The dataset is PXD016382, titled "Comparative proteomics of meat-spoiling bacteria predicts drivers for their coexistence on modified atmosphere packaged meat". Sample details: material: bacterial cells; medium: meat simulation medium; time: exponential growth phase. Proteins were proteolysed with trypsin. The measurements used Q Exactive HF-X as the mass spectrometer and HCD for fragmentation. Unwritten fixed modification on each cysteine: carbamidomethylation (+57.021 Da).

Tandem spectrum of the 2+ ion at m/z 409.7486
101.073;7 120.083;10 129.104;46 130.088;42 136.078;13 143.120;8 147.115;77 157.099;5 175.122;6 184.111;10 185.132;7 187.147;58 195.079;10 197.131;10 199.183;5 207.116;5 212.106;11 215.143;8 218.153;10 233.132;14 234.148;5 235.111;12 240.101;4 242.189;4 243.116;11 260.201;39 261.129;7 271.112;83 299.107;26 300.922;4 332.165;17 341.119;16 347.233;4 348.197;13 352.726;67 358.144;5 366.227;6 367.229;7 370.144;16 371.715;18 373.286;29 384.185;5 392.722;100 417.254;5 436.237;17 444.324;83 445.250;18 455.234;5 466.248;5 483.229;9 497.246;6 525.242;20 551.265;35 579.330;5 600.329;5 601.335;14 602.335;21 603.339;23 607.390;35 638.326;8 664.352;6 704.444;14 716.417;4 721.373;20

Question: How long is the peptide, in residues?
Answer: The peptide is 7 residues long.

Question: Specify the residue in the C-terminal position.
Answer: Lysine, written K.

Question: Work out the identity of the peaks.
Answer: 444.324 y4; 147.115 y1; 352.726 y6++; 129.104 y1-H2O; 130.088 y1-NH3; 260.201 y2; 607.390 y5; 373.286 y3; 445.250 internal PYAL; 332.165 internal PYA; 704.444 y6; 348.197 internal YAL; 136.078 immonium Y; 212.106 b2; 184.111 a2; 195.079 b2-NH3; 358.144 b3-NH3; 242.189 y2-H2O

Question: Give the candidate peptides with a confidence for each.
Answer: NPYALIK, probability 0.99

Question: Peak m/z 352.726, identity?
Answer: You are looking at y6++ at m/z 352.726, which corresponds to the last 6 residues (PYALIK), charge 2+.

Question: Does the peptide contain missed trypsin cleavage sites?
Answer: Zero missed sites.

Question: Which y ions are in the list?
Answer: y1, y2, y3, y4, y5 and y6.